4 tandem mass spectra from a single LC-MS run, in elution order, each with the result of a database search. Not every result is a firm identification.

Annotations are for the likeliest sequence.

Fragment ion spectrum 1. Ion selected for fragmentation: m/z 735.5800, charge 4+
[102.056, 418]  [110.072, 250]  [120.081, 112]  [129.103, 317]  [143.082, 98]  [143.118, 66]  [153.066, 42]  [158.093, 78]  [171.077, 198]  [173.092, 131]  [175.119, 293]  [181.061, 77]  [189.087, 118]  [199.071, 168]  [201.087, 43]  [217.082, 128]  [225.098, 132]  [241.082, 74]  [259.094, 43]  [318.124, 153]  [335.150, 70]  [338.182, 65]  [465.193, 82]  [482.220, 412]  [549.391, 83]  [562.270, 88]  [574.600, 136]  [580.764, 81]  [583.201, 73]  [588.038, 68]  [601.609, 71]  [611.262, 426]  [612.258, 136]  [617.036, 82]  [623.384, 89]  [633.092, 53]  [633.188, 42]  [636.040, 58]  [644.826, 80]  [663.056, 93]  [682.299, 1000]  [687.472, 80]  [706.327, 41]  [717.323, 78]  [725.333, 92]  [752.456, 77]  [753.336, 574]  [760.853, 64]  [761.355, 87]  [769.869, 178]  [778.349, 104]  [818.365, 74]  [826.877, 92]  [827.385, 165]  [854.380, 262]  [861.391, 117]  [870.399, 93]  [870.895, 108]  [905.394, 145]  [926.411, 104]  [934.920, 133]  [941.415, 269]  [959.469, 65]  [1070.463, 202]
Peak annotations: {"175.119": "y1 +R", "335.150": "y2 +C(cam)", "482.220": "y3 +F", "611.262": "y4 +E", "682.299": "y5 +A", "753.336": "y6 +A", "854.380": "y7 +T", "941.415": "y8 +S", "1070.463": "y9 +E", "338.182": "b3 +LSH", "562.270": "b5 +SH", "778.349": "b7 +SE", "769.869": "b16^2", "826.877": "b17^2 +N", "870.399": "b18^2 +S", "934.920": "b19^2 +E", "158.093": "y1-NH3", "318.124": "y2-NH3", "465.193": "y3-NH3", "959.469": "b9-H2O", "725.333": "b15-H2O^2", "760.853": "b16-H2O^2", "761.355": "b16-NH3^2", "818.365": "b17-NH3^2", "861.391": "b18-H2O^2", "926.411": "b19-NH3^2", "143.082": "int(AA)", "171.077": "int(TS-H2O)", "173.092": "int(AT)", "189.087": "int(TS)", "199.071": "int(SE-H2O)", "201.087": "int(AE)", "217.082": "int(SE)", "225.098": "int(SH)", "241.082": "int(EE-H2O)", "259.094": "int(EE)", "102.056": "Imm-E", "110.072": "Imm-H", "120.081": "Imm-F", "827.385": "b17^2+i", "870.895": "b18^2+i"}
Ranked matches:
1) LSHSHSEKATGTSSGANSEESTAAEFC(cam)R via the M+1 peak | 0.90
Modifications: carbamidomethylation on C27; Elemental formula: C117H184N38O49S; Monoisotopic mass: 2937.2795 Da; Matched intensity: 78%; Organism: Homo sapiens

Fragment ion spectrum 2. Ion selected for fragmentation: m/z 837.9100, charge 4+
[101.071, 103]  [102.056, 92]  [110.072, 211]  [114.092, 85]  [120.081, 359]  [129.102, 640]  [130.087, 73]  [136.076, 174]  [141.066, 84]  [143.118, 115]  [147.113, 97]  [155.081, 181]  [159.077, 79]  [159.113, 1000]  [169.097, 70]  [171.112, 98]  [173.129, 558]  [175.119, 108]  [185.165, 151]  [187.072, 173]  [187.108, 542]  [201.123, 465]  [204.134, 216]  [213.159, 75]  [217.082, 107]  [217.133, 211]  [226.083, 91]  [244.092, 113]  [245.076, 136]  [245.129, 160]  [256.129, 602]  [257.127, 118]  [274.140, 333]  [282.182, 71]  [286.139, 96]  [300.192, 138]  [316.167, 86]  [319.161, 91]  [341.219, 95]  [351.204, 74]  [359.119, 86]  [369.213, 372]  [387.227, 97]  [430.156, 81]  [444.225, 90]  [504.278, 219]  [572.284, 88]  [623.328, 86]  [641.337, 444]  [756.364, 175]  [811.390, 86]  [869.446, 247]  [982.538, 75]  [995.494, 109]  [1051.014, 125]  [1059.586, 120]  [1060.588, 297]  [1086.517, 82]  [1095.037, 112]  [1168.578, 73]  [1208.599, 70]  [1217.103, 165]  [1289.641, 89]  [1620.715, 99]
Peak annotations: {"147.113": "y1 +K", "204.134": "y2 +G", "319.161": "y3 +D", "504.278": "y5 +GK", "641.337": "y6 +H", "756.364": "y7 +D", "869.446": "y8 +L", "982.538": "y9 +I", "1289.641": "y11 +C(cam)F", "1620.715": "y14 +SED", "995.494": "y18^2", "1095.037": "y20^2 +AQ", "1168.578": "y21^2 +F", "1217.103": "y22^2 +P", "187.108": "b2 +SV", "274.140": "b3 +S", "387.227": "b4 +L", "129.102": "y1-H2O", "130.087": "y1-NH3", "623.328": "y6-H2O", "1051.014": "y19-NH3^2", "1086.517": "y20-NH3^2", "1208.599": "y22-NH3^2", "169.097": "b2-H2O", "256.129": "b3-H2O", "369.213": "b4-H2O", "159.113": "a2", "143.118": "int(VA-CO)", "159.077": "int(AD-CO)", "171.112": "int(VA)", "173.129": "int(SL-CO)", "185.165": "int(LV-CO)", "187.072": "int(AD)", "201.123": "int(SL)", "213.159": "int(LV)", "217.082": "int(SE)", "217.133": "int(PF-CO)", "226.083": "int(EN-H2O)", "244.092": "int(EN)", "245.076": "int(DE)", "245.129": "int(PF)", "257.127": "int(AQG)", "282.182": "int(VSL-H2O)", "286.139": "int(VAD)", "300.192": "int(VSL)", "316.167": "int(PFA)", "359.119": "int(DEN)", "430.156": "int(ADEN)", "444.225": "int(PFAQ)", "572.284": "int(PFAQGA)", "101.071": "Imm-Q", "102.056": "Imm-E", "110.072": "Imm-H", "120.081": "Imm-F"}
Ranked matches:
1) SVSLVADENPFAQGALKSEDC(cam)FILDHGKDGK via the M+1 peak | 0.80
2) SVSLVADEN(deam)PFAQGALKSEDC(cam)FILDHGKDGK | 0.10
Either deamidation, or the instrument picked a heavier isotope.
Organism: Homo sapiens

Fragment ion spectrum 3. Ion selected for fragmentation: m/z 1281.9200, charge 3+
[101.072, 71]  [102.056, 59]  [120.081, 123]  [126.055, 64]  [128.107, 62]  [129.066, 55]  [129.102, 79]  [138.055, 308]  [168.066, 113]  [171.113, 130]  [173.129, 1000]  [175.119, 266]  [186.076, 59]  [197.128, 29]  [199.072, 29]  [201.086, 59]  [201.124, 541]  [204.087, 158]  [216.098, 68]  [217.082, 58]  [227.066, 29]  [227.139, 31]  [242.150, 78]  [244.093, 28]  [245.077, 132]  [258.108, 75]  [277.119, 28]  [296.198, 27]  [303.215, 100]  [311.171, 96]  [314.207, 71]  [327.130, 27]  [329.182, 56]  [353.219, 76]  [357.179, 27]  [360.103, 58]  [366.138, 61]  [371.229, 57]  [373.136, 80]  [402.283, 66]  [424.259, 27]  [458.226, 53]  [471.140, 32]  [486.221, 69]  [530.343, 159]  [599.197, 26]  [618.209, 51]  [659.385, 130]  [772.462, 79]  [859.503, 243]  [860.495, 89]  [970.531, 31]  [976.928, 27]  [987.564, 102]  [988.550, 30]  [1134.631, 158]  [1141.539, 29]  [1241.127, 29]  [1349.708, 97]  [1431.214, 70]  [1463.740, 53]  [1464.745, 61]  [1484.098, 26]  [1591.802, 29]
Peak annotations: {"175.119": "y1 +R", "303.215": "y2 +K", "402.283": "y3 +V", "530.343": "y4 +Q", "659.385": "y5 +E", "772.462": "y6 +L", "859.503": "y7 +S", "987.564": "y8 +Q", "1134.631": "y9 +F", "201.124": "b2 +SI", "314.207": "b3 +I", "371.229": "b4 +G", "970.531": "y8-NH3", "296.198": "b3-H2O", "353.219": "b4-H2O", "424.259": "b5-H2O", "173.129": "a2", "129.066": "int(GA)", "171.113": "int(IG)", "199.072": "int(SE-H2O)", "201.086": "int(AE)", "216.098": "int(TN)", "217.082": "int(SE)", "227.066": "int(ED-H2O)", "242.150": "int(IGA)", "244.093": "int(EN)", "245.077": "int(ED)", "258.108": "int(EQ)", "277.119": "int(FE)", "311.171": "int(QSL-H2O)", "329.182": "int(QSL)", "357.179": "int(NEL)", "360.103": "int(DED)", "373.136": "int(ENE)", "458.226": "int(LETN)", "486.221": "int(ENEL)", "101.072": "Imm-Q", "102.056": "Imm-E", "120.081": "Imm-F"}
Ranked matches:
1) SIIGAEDEDFENELETNSEEQNSQFQSLEQVKR via the M+1 peak | 0.35
2) SIIGAEDEDFENELETNSEEQN(deam)SQFQSLEQVKR | 0.30
3) SIIGAEDEDFENELETN(deam)SEEQNSQFQSLEQVKR | 0.15
4) something else | 0.20

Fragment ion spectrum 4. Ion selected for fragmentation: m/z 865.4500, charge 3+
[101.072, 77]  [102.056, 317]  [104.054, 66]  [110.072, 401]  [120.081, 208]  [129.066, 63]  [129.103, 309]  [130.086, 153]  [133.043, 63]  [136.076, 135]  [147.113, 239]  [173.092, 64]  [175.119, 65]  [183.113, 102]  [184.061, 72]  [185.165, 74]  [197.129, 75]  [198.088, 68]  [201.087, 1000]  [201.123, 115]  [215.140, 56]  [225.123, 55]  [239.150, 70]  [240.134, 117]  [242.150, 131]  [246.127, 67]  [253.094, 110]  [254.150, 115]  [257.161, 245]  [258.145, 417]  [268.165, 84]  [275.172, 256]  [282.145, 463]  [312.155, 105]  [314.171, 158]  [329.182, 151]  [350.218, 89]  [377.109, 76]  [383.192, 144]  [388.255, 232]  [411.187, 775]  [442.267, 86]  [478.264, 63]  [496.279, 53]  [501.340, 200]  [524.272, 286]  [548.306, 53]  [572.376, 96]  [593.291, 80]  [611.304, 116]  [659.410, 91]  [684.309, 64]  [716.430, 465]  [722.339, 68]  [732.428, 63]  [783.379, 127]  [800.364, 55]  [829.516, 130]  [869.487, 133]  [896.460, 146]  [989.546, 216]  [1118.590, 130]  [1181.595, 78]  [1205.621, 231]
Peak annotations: {"147.113": "y1 +K", "275.172": "y2 +Q", "388.255": "y3 +I", "501.340": "y4 +L", "572.376": "y5 +A", "659.410": "y6 +S", "716.430": "y7 +G", "829.516": "y8 +I", "989.546": "y9 +C(cam)", "1118.590": "y10 +E", "1205.621": "y11 +S", "129.103": "y1-H2O", "130.086": "y1-NH3", "257.161": "y2-H2O", "258.145": "y2-NH3", "314.171": "int(AEL)", "329.182": "int(IGSA)", "101.072": "Imm-Q", "102.056": "Imm-E", "133.043": "Imm-C(cam)", "136.076": "Imm-Y"}
Ranked matches:
1) (ac)-EWLSYKQVAELSEC(cam)IGSALIQK | 0.90
Modifications: acetylation on the N-terminus and carbamidomethylation on C14; Elemental formula: C116H184N28O37S; Monoisotopic mass: 2593.3098 Da; Mass error: +7.1 ppm; Matched intensity: 41%; Organism: Homo sapiens

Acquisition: Material from Homo sapiens was analysed. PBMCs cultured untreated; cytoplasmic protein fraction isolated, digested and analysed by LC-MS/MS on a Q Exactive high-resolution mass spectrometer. The sample: material: peripheral blood mononuclear cells; treatment: untreated control; extract: cytoplasmic proteins; method: LC-MS/MS, Q Exactive. Fragmentation | HCD.